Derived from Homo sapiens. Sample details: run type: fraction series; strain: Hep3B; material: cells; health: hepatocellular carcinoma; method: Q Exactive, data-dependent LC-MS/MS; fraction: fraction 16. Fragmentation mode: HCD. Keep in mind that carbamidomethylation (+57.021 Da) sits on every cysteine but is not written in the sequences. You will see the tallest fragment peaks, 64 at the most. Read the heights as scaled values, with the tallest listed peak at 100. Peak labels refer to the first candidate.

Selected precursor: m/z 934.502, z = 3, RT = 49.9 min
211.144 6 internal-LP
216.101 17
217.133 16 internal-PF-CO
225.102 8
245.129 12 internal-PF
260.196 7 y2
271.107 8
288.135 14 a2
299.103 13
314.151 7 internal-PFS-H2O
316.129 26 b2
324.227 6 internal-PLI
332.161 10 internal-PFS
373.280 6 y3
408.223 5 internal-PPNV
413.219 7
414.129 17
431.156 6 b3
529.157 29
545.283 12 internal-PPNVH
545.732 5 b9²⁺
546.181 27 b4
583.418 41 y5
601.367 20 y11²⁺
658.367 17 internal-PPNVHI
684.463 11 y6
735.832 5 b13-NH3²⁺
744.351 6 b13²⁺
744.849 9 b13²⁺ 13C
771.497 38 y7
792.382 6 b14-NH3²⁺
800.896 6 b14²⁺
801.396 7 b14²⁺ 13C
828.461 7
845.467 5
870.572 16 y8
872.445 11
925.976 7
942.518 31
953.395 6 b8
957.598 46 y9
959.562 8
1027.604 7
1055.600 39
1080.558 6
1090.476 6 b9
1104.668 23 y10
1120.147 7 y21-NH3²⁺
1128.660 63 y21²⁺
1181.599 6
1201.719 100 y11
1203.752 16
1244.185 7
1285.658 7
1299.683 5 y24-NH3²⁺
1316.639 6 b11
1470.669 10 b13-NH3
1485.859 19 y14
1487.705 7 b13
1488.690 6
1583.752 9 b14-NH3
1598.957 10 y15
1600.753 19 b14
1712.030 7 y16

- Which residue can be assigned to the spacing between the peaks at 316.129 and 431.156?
  The separation is 115.027, consistent with aspartate (D) at residue mass 115.027.

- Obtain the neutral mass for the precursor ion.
  2800.484 Da [(m/z − 1.00728) × 3].

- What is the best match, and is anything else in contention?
  WEDDPPNVHIIGNLPFSVSTPLIIK
Posterior probability: 0.99
Lower-ranked matches: n/a

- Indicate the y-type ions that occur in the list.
  y2, y3, y5, y6, y7, y8, y9, y10, y11, y14, y15, y16 and y21.